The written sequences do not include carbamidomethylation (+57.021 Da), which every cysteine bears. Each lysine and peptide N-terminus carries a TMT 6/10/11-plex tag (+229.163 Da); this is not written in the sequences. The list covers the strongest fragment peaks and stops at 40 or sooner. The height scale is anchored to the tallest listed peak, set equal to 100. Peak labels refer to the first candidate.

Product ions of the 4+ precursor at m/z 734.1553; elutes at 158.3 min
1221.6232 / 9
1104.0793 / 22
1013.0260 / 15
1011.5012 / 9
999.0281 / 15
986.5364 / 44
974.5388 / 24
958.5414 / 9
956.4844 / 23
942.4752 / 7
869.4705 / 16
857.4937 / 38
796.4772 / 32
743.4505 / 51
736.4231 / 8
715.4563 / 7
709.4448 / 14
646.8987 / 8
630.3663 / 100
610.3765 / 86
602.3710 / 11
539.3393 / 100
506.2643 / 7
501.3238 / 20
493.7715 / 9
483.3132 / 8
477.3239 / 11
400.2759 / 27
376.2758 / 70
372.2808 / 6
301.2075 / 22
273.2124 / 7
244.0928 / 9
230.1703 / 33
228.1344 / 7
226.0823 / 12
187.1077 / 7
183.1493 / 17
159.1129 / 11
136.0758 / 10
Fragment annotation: 136.0758 immonium Y | 159.1129 int SV-CO | 187.1077 int SV | 226.0823 int NE-H2O | 228.1344 int LN | 230.1703 intact tag | 244.0928 int NE | 273.2124 a1+ | 301.2075 b1+ | 372.2808 a2+ | 376.2758 y1+ | 400.2759 b2+ | 483.3132 b3-H2O+ | 501.3238 b3+ | 539.3393 y2+ | 602.3710 a4+ | 610.3765 y3+ | 630.3663 b4+ | 646.8987 y9++ | 709.4448 y4+ | 715.4563 a5+ | 743.4505 b5+ | 796.4772 y5+ | 857.4937 b6+ | 869.4705 y13++ | 956.4844 b15++ | 958.5414 a7+ | 974.5388 y15++ | 986.5364 b7+ | 1013.0260 b16++ | 1104.0793 b18-H2O++
Rank 1: AVTELNEPLSNEDRNLLSVAYK
Chance of being right: 0.99
Modified residues: only the fixed ones
Monoisotopic mass: 2932.5911 Da
Bond coverage: 16 of 21
From protein: 14-3-3 protein eta (YWHAH, Q04917)
Location: 29-50
Neutral mass: 2932.592 Da
Order not shown by the fragments: P8-L9, S10-D13, R14-N15

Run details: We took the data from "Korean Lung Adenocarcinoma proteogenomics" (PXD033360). The sample analysed here came from Homo sapiens. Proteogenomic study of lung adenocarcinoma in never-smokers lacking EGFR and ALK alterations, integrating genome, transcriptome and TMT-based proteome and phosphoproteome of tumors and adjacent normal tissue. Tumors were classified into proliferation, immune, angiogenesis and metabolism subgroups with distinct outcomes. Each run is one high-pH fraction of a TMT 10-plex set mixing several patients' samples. Digest: trypsin. Fragmentation by HCD; spectra measured on Q Exactive.